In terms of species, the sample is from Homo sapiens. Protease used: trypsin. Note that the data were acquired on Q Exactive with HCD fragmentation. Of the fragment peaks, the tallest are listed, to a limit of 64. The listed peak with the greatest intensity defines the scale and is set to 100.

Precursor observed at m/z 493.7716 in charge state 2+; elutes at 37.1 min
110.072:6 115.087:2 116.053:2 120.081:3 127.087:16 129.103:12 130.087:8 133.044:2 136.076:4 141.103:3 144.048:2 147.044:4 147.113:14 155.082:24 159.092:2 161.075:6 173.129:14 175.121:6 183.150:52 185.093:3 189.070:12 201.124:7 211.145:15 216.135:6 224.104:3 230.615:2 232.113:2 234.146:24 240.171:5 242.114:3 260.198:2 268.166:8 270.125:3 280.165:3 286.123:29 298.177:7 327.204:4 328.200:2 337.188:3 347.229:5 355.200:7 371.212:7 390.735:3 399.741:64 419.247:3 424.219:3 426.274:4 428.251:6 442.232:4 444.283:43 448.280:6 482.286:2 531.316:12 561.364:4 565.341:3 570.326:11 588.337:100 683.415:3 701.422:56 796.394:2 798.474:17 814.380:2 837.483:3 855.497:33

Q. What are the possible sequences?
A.
  MGPLGSPLSK: very strong, 99%

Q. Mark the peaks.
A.
m/z 147.113: y1 +K
m/z 234.146: y2 +S
m/z 347.229: y3 +L
m/z 444.283: y4 +P
m/z 531.316: y5 +S
m/z 588.337: y6 +G
m/z 701.422: y7 +L
m/z 798.474: y8 +P
m/z 399.741: y8++
m/z 855.497: y9 +G
m/z 428.251: y9++
m/z 189.070: b2 +MG
m/z 286.123: b3 +P
m/z 129.103: y1-H2O
m/z 130.087: y1-NH3
m/z 216.135: y2-H2O
m/z 426.274: y4-H2O
m/z 570.326: y6-H2O
m/z 683.415: y7-H2O
m/z 390.735: y8-H2O++
m/z 837.483: y9-H2O
m/z 419.247: y9-H2O++
m/z 161.075: a2
m/z 127.087: internal-GP-CO
m/z 155.082: internal-GP
m/z 173.129: internal-LS-CO
m/z 183.150: internal-PL-CO
m/z 185.093: internal-SP
m/z 201.124: internal-LS
m/z 211.145: internal-PL
m/z 224.104: internal-GSP-H2O
m/z 242.114: internal-GSP
m/z 268.166: internal-GPL
m/z 280.165: internal-SPL-H2O
m/z 298.177: internal-SPL
m/z 355.200: internal-PLGS

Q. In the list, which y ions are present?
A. y1, y2, y3, y4, y5, y6, y7, y8 and y9.

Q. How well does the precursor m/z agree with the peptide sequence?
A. The mass error is +2.0 ppm, as the calculated m/z is 493.7706.

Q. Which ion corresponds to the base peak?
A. Ion: y6. m/z: 588.337. Corresponds to the last 6 residues (GSPLSK), charge 1+.